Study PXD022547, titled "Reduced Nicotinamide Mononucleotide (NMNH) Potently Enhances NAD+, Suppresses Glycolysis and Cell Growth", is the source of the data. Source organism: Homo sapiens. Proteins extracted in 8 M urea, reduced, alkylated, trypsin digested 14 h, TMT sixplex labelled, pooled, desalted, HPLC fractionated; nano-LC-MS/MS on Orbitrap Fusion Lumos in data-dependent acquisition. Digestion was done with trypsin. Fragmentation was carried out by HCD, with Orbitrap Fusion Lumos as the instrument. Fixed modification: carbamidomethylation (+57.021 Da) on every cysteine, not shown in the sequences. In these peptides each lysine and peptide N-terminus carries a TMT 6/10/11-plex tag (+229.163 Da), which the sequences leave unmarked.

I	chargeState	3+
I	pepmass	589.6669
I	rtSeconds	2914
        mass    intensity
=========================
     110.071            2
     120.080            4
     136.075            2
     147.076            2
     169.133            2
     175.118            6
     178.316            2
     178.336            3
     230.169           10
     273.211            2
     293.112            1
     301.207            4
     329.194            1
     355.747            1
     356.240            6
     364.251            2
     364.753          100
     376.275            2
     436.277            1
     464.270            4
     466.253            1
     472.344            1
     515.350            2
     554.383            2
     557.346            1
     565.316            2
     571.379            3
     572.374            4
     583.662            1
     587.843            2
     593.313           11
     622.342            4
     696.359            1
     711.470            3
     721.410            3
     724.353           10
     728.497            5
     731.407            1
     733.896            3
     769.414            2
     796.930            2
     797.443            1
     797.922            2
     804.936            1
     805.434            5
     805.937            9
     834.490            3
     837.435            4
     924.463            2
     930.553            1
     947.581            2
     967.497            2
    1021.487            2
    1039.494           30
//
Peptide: AYEMLSDPVKR
Match confidence: 99%
Modifications: only the fixed ones; Elemental formula: C73[13C]8H133N17[15N]2O22S; Calculated monoisotopic mass: 1765.9802 Da; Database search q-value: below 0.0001; Protein match: DnaJ homolog subfamily C member 2 (DNAJC2, Q99543); Position in protein: 144-154; Taxon: Homo sapiens; Precursor neutral mass: 1765.979 Da
Fragment assignments: y1 (175.118) | y4 (728.497) | y4²⁺ (364.753) | y6 (930.553) | y8²⁺ (587.843) | y10²⁺ (733.896) | b1 (301.207) | b2 (464.270) | b3 (593.313) | b4 (724.353) | b5 (837.435) | b6 (924.463) | b7 (1039.494) | y2-NH3 (515.350) | y4-NH3 (711.470) | y4-NH3²⁺ (356.240) | b7-H2O (1021.487) | a1 (273.211) | a2 (436.277) | a3 (565.316) | a4 (696.359) | p-H2O³⁺ (583.662) | int YE (293.112) | int PVK (554.383) | immonium Y (136.075) | cleaved tag (230.169)